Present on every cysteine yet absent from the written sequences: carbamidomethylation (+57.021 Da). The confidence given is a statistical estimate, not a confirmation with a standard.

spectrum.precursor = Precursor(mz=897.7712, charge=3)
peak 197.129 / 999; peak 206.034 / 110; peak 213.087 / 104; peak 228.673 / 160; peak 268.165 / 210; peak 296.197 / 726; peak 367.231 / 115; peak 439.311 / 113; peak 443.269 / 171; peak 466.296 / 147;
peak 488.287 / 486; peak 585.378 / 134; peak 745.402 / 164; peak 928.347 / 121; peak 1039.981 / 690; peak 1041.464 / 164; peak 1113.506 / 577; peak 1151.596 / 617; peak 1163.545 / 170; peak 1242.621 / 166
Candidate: GLPVVFPDEVEENDPTHAGTPMLAR
How sure: 0.90
PTMs: none | Molecular formula: C118H183N31O39S | Monoisotopic mass: 2690.3010 Da | Share of listed intensity explained: 71% | Protein: Dystroglycan 1 (dgn-1, Q22629) | Organism: Caenorhabditis elegans | Neutral mass: 2690.292 Da | Order taken from the database: G1-P3, P7-D14, P15-A18, G19-R25
Fragment assignments:
peak 197.129 / 999 [internal PV]; peak 206.034 / 110 [?]; peak 213.087 / 104 [internal PD]; peak 228.673 / 160 [?]; peak 268.165 / 210 [b3]; peak 296.197 / 726 [internal PVV]; peak 367.231 / 115 [b4]; peak 439.311 / 113 [?]; peak 443.269 / 171 [?]; peak 466.296 / 147 [b5];
peak 488.287 / 486 [?]; peak 585.378 / 134 [?]; peak 745.402 / 164 [y7]; peak 928.347 / 121 [?]; peak 1039.981 / 690 [y19^2]; peak 1041.464 / 164 [?]; peak 1113.506 / 577 [y20^2]; peak 1151.596 / 617 [y11]; peak 1163.545 / 170 [?]; peak 1242.621 / 166 [?]

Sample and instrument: Taxon: Caenorhabditis elegans. Experimental condition: material: whole animals, neuronal proteins labelled by TurboID; genotype: pan-neuronal pkc-1(A160E) gain of function; pan-neuronal TurboID; time: young adult; extract: streptavidin-enriched proteins, total peptides. Enzyme used for proteolysis: trypsin. MS2 spectra: HCD, acquired on Q Exactive HF.